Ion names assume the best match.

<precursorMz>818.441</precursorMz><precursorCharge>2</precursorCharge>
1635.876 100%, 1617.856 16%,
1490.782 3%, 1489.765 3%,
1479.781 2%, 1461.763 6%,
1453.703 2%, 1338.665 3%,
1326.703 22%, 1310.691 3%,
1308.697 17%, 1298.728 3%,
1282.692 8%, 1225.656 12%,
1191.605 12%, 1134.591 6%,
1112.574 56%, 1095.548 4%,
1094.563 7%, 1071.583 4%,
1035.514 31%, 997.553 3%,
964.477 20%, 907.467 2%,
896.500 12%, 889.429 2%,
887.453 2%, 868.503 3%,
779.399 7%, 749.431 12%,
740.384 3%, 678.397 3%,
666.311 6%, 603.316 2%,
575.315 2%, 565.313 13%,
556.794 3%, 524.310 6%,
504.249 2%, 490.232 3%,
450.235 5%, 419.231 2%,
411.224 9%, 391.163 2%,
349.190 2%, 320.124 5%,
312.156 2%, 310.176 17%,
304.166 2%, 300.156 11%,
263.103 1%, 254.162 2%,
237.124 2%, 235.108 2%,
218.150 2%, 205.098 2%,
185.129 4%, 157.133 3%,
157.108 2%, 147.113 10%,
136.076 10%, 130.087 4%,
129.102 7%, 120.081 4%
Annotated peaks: {"147.113": "y1 +K", "310.176": "y2 +Y", "411.224": "y3 +T", "524.310": "y4 +L", "740.384": "y6 +TD", "887.453": "y7 +F", "1071.583": "y9 +LA", "1479.781": "y13", "254.162": "b2 +RP", "565.313": "b5 +PVD", "678.397": "b6 +L", "749.431": "b7 +A", "896.500": "b8 +F", "997.553": "b9 +T", "1112.574": "b10 +D", "556.794": "b10 2+", "1225.656": "b11 +L", "1326.703": "b12 +T", "1489.765": "b13 +Y", "129.102": "y1-H2O", "130.087": "y1-NH3", "1461.763": "y13-H2O", "1094.563": "b10-H2O", "1095.548": "b10-NH3", "1308.697": "b12-H2O", "868.503": "a8", "1635.876": "parent", "157.133": "int. LA-CO", "185.129": "int. LA", "300.156": "int. DLA", "312.156": "int. PVD", "120.081": "F immonium", "136.076": "Y immonium"}
Proposed peptide: RPPVDLAFTDLTYK
Reliability: high
PTMs: none
Molecular formula: C76H118N18O22
Backbone bonds with an ion: 11 of 13
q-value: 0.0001
Measured neutral mass: 1634.867 Da
Order taken from the database: P3-D5

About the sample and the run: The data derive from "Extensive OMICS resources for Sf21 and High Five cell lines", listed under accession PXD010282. The study's record names Spodoptera frugiperda and Trichoplusia ni. Recorded for this sample: strain: High Five; material: cells; extract: tryptic peptides, high pH reversed-phase prefractionated; method: MaxQuant Andromeda peak list, HCD FTMS. Enzyme: trypsin. Fragments with a clear isotope pattern were recalculated as singly charged ions.